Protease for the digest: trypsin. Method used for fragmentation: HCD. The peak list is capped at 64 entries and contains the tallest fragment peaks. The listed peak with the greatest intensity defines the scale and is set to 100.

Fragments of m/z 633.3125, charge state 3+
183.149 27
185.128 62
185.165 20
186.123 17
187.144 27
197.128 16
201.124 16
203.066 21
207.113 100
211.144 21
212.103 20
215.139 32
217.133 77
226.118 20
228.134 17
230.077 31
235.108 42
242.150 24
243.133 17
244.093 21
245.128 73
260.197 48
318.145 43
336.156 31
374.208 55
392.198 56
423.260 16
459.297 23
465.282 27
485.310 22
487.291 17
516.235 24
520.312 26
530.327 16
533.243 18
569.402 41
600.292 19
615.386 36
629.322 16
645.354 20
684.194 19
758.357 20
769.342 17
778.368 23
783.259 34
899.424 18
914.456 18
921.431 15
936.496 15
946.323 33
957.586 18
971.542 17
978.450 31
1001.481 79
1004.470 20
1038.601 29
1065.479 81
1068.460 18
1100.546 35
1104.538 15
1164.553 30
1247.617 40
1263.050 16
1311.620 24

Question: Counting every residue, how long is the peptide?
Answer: 17 residues in total.

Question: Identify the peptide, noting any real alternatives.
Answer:
- IAGTPFFVSGYEIHM[+15.9949]GR - very high, 99%

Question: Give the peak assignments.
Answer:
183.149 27 none
185.128 62 b(2)
185.165 20 none
186.123 17 none
187.144 27 none
197.128 16 none
201.124 16 none
203.066 21 none
207.113 100 none
211.144 21 none
212.103 20 none
215.139 32 none
217.133 77 none
226.118 20 none
228.134 17 none
230.077 31 none
235.108 42 none
242.150 24 b(3)
243.133 17 none
244.093 21 none
245.128 73 none
260.197 48 none
318.145 43 none
336.156 31 none
374.208 55 none
392.198 56 none
423.260 16 none
459.297 23 none
465.282 27 none
485.310 22 none
487.291 17 none
516.235 24 y(4)
520.312 26 none
530.327 16 none
533.243 18 y(9)++
569.402 41 none
600.292 19 none
615.386 36 none
629.322 16 y(5)
645.354 20 none
684.194 19 none
758.357 20 y(6)
769.342 17 none
778.368 23 y(13)++
783.259 34 none
899.424 18 none
914.456 18 none
921.431 15 y(7)
936.496 15 none
946.323 33 none
957.586 18 none
971.542 17 none
978.450 31 y(8)
1001.481 79 y(9)-CH4SO
1004.470 20 none
1038.601 29 none
1065.479 81 y(9)
1068.460 18 none
1100.546 35 y(10)-CH4SO
1104.538 15 none
1164.553 30 y(10)
1247.617 40 y(11)-CH4SO
1263.050 16 none
1311.620 24 y(11)

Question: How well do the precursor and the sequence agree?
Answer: The error is -1.9 ppm, given a calculated m/z of 633.3137.

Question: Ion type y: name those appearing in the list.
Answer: y4, y5, y6, y7, y8, y9, y10, y11 and y13.

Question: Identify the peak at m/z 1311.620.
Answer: The peak at m/z 1311.620 belongs to y(11), i.e. the last 11 residues (FVSGYEIHMGR), charge 1+.